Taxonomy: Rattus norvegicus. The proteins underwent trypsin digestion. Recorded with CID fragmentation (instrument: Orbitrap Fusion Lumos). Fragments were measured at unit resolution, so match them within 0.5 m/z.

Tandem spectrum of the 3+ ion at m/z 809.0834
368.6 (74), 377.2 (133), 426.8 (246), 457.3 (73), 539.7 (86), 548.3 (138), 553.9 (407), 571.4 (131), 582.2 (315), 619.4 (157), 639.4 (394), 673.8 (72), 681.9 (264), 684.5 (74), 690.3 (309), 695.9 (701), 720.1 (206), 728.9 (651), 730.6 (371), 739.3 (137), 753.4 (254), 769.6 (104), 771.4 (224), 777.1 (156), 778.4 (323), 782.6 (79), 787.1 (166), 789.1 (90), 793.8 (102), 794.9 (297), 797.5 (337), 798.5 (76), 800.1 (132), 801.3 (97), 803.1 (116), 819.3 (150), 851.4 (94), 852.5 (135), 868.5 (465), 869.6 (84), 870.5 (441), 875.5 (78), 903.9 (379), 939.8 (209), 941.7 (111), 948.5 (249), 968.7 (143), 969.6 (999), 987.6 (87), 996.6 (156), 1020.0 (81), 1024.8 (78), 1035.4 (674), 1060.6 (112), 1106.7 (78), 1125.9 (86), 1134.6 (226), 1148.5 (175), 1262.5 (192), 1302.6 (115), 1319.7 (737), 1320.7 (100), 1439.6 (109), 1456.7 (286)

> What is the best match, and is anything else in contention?
[TMT6plex]-AGVNISVVHGNLSEEAANQMR 0.99

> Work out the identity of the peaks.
[(457.3, "b3"), (548.3, "y4"), (553.9, "b9 2+"), (571.4, "b4"), (582.2, "b10 2+"), (619.4, "y5"), (639.4, "b11 2+"), (684.5, "b5"), (690.3, "y6"), (695.9, "b12 2+"), (720.1, "y13-H2O 2+"), (728.9, "y13 2+"), (730.6, "b13-H2O 2+"), (753.4, "b6-H2O"), (771.4, "b6"), (778.4, "y14 2+"), (794.9, "b14-H2O 2+"), (801.3, "y7-H2O"), (803.1, "p-H2O 3+"), (819.3, "y7"), (852.5, "b7-H2O"), (868.5, "b15 2+"), (870.5, "b7"), (903.9, "b16 2+"), (939.8, "b17 2+"), (948.5, "y8"), (969.6, "b8"), (987.6, "b18-H2O 2+"), (996.6, "b18 2+"), (1035.4, "y9"), (1060.6, "b19 2+"), (1106.7, "b9"), (1148.5, "y10"), (1262.5, "y11"), (1302.6, "y12-NH3"), (1319.7, "y12"), (1320.7, "y12 M+1"), (1439.6, "y13-NH3"), (1456.7, "y13")]

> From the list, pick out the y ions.
y4, y5, y6, y7, y8, y9, y10, y11, y12, y13 and y14.